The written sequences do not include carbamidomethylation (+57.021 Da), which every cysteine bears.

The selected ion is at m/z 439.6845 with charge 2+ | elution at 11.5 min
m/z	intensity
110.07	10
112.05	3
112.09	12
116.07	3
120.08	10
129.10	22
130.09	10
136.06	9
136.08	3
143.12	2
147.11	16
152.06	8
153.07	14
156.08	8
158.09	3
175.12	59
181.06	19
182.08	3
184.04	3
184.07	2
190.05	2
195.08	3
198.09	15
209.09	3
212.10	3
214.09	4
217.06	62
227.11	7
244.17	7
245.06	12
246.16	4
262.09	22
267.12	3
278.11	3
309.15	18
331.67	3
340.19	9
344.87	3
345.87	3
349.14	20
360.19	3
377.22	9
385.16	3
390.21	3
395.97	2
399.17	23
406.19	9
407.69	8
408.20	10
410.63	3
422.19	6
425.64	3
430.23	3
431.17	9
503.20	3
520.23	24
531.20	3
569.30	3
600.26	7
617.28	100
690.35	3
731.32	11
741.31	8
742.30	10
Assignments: 175.12 = y1+ +R, 246.16 = y2+ +A, 406.19 = y3+ +C, 520.23 = y4+ +N, 617.28 = y5+ +P, 309.15 = y5++, 731.32 = y6+ +N, 262.09 = b2+ +M(ox)N, 158.09 = y1-NH3+, 503.20 = y4-NH3+, 600.26 = y5-NH3+, 198.09 = b2-CH4SO+, 245.06 = b2-NH3+, 407.69 = precursor-CH4SO++, 431.17 = precursor-NH3++, 212.10 = NP internal, 112.09 = immonium R-NH3
Leading candidate: M(ox)NPNCAR
Probability: 0.99
Other possibilities: none in contention
Calculated mass: 877.3535 Da
Precursor mass error: +1.1 ppm
Share of listed intensity explained: 46%
Cleavages seen: 6 of 6
Source protein: LIM and SH3 domain protein 1 (LASP1, Q14847)
Position in protein: 1-7
Organism: Homo sapiens
Residues whose order the peaks leave open: none

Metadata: Species sampled: Homo sapiens. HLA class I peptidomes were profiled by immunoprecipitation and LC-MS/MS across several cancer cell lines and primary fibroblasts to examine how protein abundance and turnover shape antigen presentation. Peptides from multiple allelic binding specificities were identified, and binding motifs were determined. Sample details: material: cells; extract: HLA class I bound peptides (immunoprecipitation); fraction: SCX fraction 1. Fragmentation used: HCD.